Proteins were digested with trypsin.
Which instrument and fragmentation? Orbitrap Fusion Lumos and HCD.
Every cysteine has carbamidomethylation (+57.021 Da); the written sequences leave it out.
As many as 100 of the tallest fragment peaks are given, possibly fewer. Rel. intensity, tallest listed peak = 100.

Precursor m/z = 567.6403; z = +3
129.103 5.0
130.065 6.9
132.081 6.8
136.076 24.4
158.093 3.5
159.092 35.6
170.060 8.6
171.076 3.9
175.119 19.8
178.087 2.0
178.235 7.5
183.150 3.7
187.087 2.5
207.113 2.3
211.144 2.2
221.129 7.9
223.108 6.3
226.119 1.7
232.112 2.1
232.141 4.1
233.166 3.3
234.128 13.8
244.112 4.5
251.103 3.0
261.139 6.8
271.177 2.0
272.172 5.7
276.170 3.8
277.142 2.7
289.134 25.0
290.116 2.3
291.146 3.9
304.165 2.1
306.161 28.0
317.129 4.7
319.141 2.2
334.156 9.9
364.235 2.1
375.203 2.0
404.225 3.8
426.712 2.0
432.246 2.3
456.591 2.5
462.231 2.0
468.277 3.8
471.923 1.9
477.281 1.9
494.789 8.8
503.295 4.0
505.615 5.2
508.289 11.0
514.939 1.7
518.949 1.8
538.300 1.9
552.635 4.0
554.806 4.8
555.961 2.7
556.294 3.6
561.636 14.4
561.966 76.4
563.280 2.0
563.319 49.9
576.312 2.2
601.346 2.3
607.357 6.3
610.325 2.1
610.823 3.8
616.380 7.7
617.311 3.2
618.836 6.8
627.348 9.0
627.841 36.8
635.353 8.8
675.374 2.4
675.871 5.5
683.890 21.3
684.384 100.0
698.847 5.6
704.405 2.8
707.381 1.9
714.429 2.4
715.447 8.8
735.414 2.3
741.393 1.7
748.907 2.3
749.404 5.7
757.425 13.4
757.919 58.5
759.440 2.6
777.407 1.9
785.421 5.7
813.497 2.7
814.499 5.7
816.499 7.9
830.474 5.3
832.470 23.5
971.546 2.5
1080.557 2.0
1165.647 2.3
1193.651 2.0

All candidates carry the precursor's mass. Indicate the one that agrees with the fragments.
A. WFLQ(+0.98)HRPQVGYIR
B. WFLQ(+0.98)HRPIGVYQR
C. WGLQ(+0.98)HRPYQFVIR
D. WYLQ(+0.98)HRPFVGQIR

A fits best. Matched b and y fragment ions: 11 for A, 9 for B, 3 for C and 2 for D.

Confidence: almost certain
Annotation:
- Imm-Y, 136.076
- y1-NH3, 158.093
- Imm-W, 159.092
- y1, 175.119
- PQ internal, 226.119
- y2-NH3, 271.177
- a2, 306.161
- b2, 334.156
- b6-NH3^2, 426.712
- y11^3, 456.591
- y8^2, 494.789
- y12^3, 505.615
- y4, 508.289
- y9-NH3^2, 554.806
- p-H2O^3, 561.636
- p-NH3^3, 561.966
- y9^2, 563.319
- y5, 607.357
- b10-NH3^2, 617.311
- y10^2, 627.841
- y11-NH3^2, 675.871
- y11^2, 684.384
- b11-NH3^2, 698.847
- y6, 735.414
- y12-NH3^2, 749.404
- y12^2, 757.919
- y7, 832.470
- y8-NH3, 971.546